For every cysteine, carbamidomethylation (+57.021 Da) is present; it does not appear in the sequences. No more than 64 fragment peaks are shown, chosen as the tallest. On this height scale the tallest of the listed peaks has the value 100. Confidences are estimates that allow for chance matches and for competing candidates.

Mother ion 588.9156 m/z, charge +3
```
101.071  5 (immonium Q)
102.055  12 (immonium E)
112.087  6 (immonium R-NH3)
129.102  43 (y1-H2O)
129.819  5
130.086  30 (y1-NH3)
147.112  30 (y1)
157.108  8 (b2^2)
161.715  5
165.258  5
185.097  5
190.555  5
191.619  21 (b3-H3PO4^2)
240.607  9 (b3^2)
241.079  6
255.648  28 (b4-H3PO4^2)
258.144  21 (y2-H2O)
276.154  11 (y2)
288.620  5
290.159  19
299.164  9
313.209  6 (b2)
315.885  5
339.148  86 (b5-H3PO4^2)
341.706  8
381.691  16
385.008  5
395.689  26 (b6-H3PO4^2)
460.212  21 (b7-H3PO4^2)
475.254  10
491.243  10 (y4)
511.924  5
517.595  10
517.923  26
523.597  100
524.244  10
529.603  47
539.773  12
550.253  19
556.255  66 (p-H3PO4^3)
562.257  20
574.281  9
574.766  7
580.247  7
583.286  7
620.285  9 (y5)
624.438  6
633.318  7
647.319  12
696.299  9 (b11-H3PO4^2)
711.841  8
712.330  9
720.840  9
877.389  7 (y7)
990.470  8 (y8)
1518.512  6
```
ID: RRS[Phospho]QS[Phospho]IEQESQEK (99%)
Monoisotopic mass: 1763.7241 Da
Matched intensity: 51%
Bond coverage: 8 of 12
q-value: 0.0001
Protein's organism: Homo sapiens
Residues the ladder does not order: Q4-S5, E7-Q8, S10-Q11

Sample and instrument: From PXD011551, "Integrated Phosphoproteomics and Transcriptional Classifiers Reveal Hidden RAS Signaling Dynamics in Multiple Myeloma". Material from Homo sapiens was analysed. Phosphoproteomics of human multiple myeloma cell lines to study RAS-related signaling. Here two lines, MM.1S and AMO-1, are profiled in three biological replicates each, label-free. Sample conditions: health: multiple myeloma; strain: AMO-1; extract: phosphopeptide enrichment (Fe3+-IMAC). The peptides come from proteins digested with trypsin. MS2 spectra: HCD, acquired on Q Exactive Plus.